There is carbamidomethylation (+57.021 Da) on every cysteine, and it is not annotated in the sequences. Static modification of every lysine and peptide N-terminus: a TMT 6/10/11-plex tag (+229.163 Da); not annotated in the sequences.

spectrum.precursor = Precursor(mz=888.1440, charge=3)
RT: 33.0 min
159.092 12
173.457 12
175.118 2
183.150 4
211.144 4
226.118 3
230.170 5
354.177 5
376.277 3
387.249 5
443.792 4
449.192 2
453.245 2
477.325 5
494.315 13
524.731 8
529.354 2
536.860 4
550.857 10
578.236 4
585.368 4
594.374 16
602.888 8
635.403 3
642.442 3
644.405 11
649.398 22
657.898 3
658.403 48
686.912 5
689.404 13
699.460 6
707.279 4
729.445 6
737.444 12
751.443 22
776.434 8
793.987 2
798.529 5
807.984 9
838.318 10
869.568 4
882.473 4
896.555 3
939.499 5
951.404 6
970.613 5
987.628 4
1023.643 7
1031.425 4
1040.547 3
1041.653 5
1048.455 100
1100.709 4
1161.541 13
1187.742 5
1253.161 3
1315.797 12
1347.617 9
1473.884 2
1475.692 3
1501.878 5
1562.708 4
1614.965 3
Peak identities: 159.09 (W immonium), 175.12 (y1), 183.15 (IP-CO internal), 211.14 (IP internal), 230.17 (intact tag), 387.25 (b3++), 443.79 (b4++), 449.19 (y3), 494.32 (b5++), 524.73 (y8++), 550.86 (b6++), 578.24 (y4), 585.37 (b7-H2O++), 594.37 (b7++), 649.40 (b8-H2O++), 658.40 (b8++), 707.28 (y5), 751.44 (b9++), 807.98 (b10++), 838.32 (y6), 882.47 (p-NH3+++), 951.40 (y7), 987.63 (b5), 1031.43 (y8-NH3), 1048.46 (y8), 1100.71 (b6), 1161.54 (y9), 1187.74 (b7), 1315.80 (b8), 1347.62 (y10), 1473.88 (a9), 1501.88 (b9), 1562.71 (y12), 1614.97 (b10)
Peptide: KGEITLSQWIPLMEENCR
Confidence in the match: confident
Modifications: only the fixed ones | Chemical formula: C111[13C]8H194N28[15N]2O34S2 | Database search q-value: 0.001 | Source protein: Bifunctional epoxide hydrolase 2 (EPHX2, P34913) | Position in protein: 55-72 | Precursor neutral mass: 2661.410 Da | Order taken from the database: K1-E3, N16-C17

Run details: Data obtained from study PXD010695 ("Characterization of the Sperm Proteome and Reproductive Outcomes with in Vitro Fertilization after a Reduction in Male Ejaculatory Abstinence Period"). Material from Homo sapiens was analysed. Sample details: material: sperm from semen; clinical group: normal. Proteins were cut into peptides with trypsin. Instrument = Orbitrap Fusion; fragmentation = HCD.